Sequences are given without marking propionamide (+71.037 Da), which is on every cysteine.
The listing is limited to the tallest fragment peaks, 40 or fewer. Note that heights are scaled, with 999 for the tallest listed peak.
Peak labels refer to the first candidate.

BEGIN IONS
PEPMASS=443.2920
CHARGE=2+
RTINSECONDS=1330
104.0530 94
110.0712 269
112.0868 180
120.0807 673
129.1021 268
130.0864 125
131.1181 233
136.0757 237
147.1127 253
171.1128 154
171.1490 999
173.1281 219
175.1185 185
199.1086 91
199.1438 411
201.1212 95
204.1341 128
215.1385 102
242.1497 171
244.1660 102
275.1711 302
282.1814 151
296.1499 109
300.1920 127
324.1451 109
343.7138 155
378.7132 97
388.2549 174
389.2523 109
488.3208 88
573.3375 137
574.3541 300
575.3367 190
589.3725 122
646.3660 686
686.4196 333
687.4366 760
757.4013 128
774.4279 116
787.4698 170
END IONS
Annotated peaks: 147.1127: y1 +K, 204.1341: y2 +G, 275.1711: y3 +A, 388.2549: y4 +I, 244.1660: y5^2 +V, 574.3541: y6 +S, 687.4366: y7 +L, 199.1438: b2 +VV, 129.1021: y1-18, 130.0864: y1-17, 171.1490: a2, 242.1497: internal-IAG, 282.1814: internal-VLS-18, 300.1920: internal-VLS
Likeliest peptide: VVLSVIAGK
Estimated probability: 99%
Could also be: none close
Modified residues: none; Elemental formula: C41H76N10O11; Mass error: -0.1 ppm; Explained intensity: 46%; Bond coverage: 7 of 8; Species: Mus musculus; Precursor neutral mass: 884.569 Da; Order taken from the database: none

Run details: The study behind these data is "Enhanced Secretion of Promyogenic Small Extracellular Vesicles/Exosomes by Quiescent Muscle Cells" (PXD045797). The sample was obtained from Mus musculus. The study asks how small extracellular vesicles (exosomes) secreted by C2C12 muscle cells differ between cell states: proliferating myoblasts, quiescent (G0) myoblasts and differentiated myotubes. Exosomes were purified by ultracentrifugation and profiled by LC-MS/MS proteomics. Conditions of this sample: strain: C2C12A2 myoblast subclone; material: small extracellular vesicles (exosomes) from culture supernatant; extract: ultracentrifugation exosome pellet, SDS-PAGE in-gel trypsin digest. Peptides were generated by digestion with trypsin. Instrument = Orbitrap Exploris 240; fragmentation = HCD.